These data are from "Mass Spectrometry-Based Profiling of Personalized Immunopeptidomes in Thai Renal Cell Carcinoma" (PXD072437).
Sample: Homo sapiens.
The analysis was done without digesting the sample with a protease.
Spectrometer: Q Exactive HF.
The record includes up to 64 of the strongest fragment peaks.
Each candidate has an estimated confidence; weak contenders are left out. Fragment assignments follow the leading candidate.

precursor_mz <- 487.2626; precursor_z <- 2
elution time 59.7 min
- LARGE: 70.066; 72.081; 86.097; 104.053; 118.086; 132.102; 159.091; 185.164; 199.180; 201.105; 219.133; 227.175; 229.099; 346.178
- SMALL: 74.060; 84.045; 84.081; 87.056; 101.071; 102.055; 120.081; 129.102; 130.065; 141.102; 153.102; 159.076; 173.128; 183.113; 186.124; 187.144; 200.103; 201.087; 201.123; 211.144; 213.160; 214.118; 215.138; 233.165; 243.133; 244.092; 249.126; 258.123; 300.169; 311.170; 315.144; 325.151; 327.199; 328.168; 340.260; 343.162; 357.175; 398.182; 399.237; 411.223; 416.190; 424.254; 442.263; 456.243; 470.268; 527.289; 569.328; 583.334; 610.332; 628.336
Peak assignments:
70.066  P immonium
72.081  V immonium
74.060  T immonium
86.097  L/I immonium
104.053  M immonium
118.086  y_1
159.076  internal GT
159.091  W immonium
185.164  a_2
201.105  internal PM-CO
213.160  b_2
229.099  internal PM
249.126  y_2
258.123  internal WA
300.169  internal LW
315.144  internal WAG
328.168  y_3-H2O
346.178  y_3
399.237  b_3
416.190  internal WAGT
470.268  b_4
527.289  b_5
610.332  b_6-H2O
628.336  b_6
Matches:
1) VLWAGTPMV: 0.99
Monoisotopic mass: 972.5103 Da
Precursor mass error: +0.4 ppm
Intensity explained: 68%
Cleavages seen: 7 of 8
Protein's organism: Homo sapiens
Residues the ladder does not order: V1-L2